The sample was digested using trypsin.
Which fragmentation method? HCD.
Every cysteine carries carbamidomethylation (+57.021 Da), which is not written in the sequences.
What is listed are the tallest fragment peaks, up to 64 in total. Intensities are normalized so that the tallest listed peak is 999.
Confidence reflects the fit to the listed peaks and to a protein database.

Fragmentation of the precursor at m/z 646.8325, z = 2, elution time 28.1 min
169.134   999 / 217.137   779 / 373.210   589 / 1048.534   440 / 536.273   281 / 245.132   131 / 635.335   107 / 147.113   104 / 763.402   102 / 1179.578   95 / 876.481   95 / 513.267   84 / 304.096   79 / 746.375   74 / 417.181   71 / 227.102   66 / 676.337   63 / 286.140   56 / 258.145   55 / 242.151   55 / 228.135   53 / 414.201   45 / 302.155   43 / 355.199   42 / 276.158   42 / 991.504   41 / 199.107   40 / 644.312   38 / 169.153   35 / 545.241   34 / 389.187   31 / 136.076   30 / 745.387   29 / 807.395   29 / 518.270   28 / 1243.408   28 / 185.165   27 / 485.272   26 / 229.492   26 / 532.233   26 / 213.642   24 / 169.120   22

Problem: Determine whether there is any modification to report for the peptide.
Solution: Negative.

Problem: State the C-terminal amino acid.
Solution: Lysine, symbol K.

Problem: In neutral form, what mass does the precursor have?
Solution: 1291.650 Da, which is the difference m/z − 1.00728 multiplied by 2.

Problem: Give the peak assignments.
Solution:
- 147.113: y1
- 276.158: y2
- 373.210: y3
- 536.273: y4
- 635.335: y5
- 763.402: y6
- 876.481: y7
- 991.504: y8
- 1048.534: y9
- 1179.578: y10
- 245.132: b2
- 302.155: b3
- 417.181: b4
- 258.145: y2-H2O
- 355.199: y3-H2O
- 518.270: y4-H2O
- 745.387: y6-H2O
- 746.375: y6-NH3
- 217.137: a2
- 389.187: a4
- 199.107: int PE-CO
- 227.102: int PE
- 228.135: int QV
- 242.151: int IQ
- 286.140: int GDI
- 304.096: int MGD
- 414.201: int GDIQ
- 136.076: imm. Y

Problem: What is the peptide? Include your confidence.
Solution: LMGDIQVYPEK
Reliability: 0.99

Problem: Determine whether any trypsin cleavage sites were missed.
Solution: Missed cleavages: none.

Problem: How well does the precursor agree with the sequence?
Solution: Theoretical m/z = 646.8314, thus error = +1.7 ppm.